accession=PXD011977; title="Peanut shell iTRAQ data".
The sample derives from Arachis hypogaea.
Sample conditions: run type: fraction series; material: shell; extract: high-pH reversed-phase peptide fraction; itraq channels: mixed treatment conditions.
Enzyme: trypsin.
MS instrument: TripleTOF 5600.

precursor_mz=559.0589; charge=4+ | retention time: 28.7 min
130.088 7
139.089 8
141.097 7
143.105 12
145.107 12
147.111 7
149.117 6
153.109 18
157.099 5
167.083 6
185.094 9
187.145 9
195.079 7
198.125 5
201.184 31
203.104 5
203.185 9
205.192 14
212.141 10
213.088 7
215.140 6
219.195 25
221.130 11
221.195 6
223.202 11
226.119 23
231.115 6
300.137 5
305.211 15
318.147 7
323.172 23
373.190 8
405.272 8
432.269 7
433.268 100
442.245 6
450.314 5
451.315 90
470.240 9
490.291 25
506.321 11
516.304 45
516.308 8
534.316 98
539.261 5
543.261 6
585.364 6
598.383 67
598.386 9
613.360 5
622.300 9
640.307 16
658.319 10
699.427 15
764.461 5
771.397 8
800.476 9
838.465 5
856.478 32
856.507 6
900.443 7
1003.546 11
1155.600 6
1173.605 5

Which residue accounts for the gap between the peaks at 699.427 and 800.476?
Between the peaks lies a gap of 101.049, matching threonine (T), for which the residue mass is 101.048.

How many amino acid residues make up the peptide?
Its length is 14 residues.

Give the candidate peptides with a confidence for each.
(itraq8)-QTPPQFSTIETTFK(itraq8), 0.99

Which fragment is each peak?
198.125: int(PQ-CO), 226.119: int(PQ), 305.211: intact tag, 323.172: int(PPQ), 405.272: a1, 433.268: b1, 451.315: y1, 470.240: int(PPQF), 506.321: a2, 516.308: b2-H2O, 534.316: b2, 598.386: y2, 613.360: b3-H2O, 658.319: int(PPQFST), 699.427: y3, 800.476: y4, 838.465: b5-H2O, 856.478: b5, 1003.546: b6, 1173.605: b8-H2O

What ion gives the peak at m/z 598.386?
The annotation at m/z 598.386 is y2, which stands for the last 2 residues (FK), charge 1+.

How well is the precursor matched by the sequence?
-8.3 ppm, based on a calculated m/z of 559.0636.

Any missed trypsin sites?
The peptide contains none.